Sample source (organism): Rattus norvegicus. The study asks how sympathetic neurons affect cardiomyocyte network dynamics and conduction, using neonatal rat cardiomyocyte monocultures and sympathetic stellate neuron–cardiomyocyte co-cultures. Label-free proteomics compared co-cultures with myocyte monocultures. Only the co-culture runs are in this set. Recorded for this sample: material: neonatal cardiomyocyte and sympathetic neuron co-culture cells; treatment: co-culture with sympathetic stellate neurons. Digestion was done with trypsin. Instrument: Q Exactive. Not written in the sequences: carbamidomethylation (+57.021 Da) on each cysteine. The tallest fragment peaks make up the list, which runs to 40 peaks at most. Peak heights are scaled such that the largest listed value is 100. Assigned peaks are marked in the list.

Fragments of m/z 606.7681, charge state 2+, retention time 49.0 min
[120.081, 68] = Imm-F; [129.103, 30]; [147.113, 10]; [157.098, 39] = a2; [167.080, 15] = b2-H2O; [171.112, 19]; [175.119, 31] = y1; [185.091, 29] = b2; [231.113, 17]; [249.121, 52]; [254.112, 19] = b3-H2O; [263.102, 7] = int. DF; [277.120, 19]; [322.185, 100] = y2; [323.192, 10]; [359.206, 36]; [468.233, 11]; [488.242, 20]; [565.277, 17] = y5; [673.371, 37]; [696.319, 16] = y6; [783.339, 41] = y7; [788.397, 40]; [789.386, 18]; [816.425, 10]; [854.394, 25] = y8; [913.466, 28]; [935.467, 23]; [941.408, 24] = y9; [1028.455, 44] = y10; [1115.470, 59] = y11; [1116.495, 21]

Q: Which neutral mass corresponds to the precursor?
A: 1211.522 Da, from (m/z − 1.00728) × 2.

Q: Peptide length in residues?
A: Length: 12 residues.

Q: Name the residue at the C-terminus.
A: It is arginine (R).

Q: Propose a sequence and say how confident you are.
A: PSSSASMAGDFR
Estimated confidence: very strong

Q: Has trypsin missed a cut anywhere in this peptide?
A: None present.